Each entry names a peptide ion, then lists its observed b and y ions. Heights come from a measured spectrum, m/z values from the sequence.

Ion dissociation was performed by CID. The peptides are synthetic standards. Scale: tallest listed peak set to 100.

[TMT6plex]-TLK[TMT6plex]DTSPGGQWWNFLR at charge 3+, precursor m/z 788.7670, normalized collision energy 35
(288.203,1) y2
(331.218,4) b1
(401.284,5) b3 2+
(435.271,2) y3
(444.302,3) b2
(458.797,100) b4 2+
(509.321,16) b5 2+
(549.314,5) y4
(552.837,29) b6 2+
(553.780,3) y8 2+
(601.363,1) b7 2+
(629.874,6) b8 2+
(630.817,10) y10 2+
(658.385,7) b9 2+
(674.333,1) y11 2+
(722.414,32) b10 2+
(724.857,2) y12 2+
(735.394,9) y5
(801.560,6) b3
(815.454,16) b11 2+
(908.493,6) b12 2+
(916.587,6) b4
(921.473,11) y6
(961.000,6) y14 2+
(965.515,17) b13 2+
(1017.634,16) b5
(1039.049,11) b14 2+
(1049.532,2) y7
(1095.591,14) b15 2+
(1104.667,72) b6
(1106.553,13) y8
(1163.574,6) y9
(1260.627,26) y10
(1347.659,5) y11
(1443.821,1) b10
(1448.707,25) y12
(1563.734,2) y13

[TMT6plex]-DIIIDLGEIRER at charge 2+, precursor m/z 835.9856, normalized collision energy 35
(304.162,2) y2
(345.197,10) b1
(436.751,5) y7 2+
(458.281,6) b2
(460.263,1) y3
(571.365,7) b3
(573.347,12) y4
(607.349,3) y10 2+
(663.891,60) y11 2+
(684.449,11) b4
(702.389,3) y5
(748.930,13) b11 2+
(759.411,5) y6
(799.476,100) b5
(872.495,77) y7
(912.560,4) b6
(969.582,3) b7
(987.522,3) y8
(1098.624,10) b8
(1100.606,3) y9
(1211.708,2) b9
(1213.690,3) y10
(1326.774,8) y11
(1367.810,1) b10
(1496.852,10) b11

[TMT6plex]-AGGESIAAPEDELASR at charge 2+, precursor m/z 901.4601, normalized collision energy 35
(301.207,7) b1
(333.188,1) y3
(358.229,7) b2
(415.250,8) b3
(446.272,21) y4
(544.293,31) b4
(575.315,85) y5
(629.817,2) y12 2+
(631.325,41) b5
(690.342,29) y6
(744.409,46) b6
(815.446,87) b7
(819.384,4) y7
(886.483,100) b8
(916.437,63) y8
(983.536,2) b9
(987.474,42) y9
(1058.511,55) y10
(1112.578,17) b10
(1171.595,16) y11
(1227.605,69) b11
(1258.627,38) y12
(1356.648,18) b12
(1387.670,7) y13
(1444.691,3) y14
(1469.732,6) b13
(1501.713,18) y15
(1540.769,7) b14
(1627.801,7) b15

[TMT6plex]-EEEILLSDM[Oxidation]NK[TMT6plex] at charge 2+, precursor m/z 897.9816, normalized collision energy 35
(376.276,14) y1
(488.255,14) b2
(617.298,43) b3
(637.354,43) y3
(730.382,43) b4
(839.413,43) y5
(843.466,100) b5
(952.497,29) y6
(956.550,57) b6
(1065.581,29) y7
(1158.609,71) b8
(1178.665,14) y8